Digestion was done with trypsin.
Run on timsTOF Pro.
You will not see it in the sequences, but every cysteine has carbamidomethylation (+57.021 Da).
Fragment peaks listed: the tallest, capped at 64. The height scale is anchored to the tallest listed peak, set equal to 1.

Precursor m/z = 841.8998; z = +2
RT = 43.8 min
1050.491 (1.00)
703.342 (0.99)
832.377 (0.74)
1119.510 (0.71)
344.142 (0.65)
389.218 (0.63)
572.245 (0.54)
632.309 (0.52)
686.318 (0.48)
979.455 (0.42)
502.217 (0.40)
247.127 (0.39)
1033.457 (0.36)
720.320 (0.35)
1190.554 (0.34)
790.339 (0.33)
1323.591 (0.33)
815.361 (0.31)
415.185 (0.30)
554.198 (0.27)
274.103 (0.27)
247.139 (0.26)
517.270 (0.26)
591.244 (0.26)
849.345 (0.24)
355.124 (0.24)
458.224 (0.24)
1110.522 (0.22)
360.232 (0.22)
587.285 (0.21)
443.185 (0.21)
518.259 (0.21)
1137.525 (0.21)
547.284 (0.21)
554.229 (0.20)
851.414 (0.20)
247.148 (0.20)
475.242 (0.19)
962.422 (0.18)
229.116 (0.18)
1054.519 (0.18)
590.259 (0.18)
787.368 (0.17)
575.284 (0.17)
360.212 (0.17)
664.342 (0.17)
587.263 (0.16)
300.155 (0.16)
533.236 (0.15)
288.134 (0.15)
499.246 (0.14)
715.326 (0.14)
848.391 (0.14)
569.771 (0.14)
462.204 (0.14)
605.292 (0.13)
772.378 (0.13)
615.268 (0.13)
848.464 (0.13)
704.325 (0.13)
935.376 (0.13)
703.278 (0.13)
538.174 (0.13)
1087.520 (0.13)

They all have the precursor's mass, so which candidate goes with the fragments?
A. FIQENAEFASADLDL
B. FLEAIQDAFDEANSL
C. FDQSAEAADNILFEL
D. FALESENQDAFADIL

A
Matched b and y fragment ions: 13 for A, 0 for B, 1 for C and 2 for D.

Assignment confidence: high, 99%
Peak identities: y2 = 247.13; y3 = 360.21; y4 = 475.24; y8 = 851.41; b3 = 389.22; b4 = 518.26; b5 = 632.31; b6 = 703.34; b7 = 832.38; b8 = 979.46; b9 = 1050.49; b10 = 1137.53; b12 = 1323.59; y2-H2O = 229.12; b5-NH3 = 615.27; b6-NH3 = 686.32; b7-NH3 = 815.36; b8-NH3 = 962.42; b9-NH3 = 1033.46; b10-H2O = 1119.51; b11-H2O = 1190.55; int(SAD) = 274.10; int(ADL) = 300.16; int(ADLD) = 415.19
Looks chimeric with: FVLETDEALFDAVGR, 2+, precursor 841.43. Ions: b3 = 360.23; y5 = 517.27; y6 = 664.34; y8 = 848.46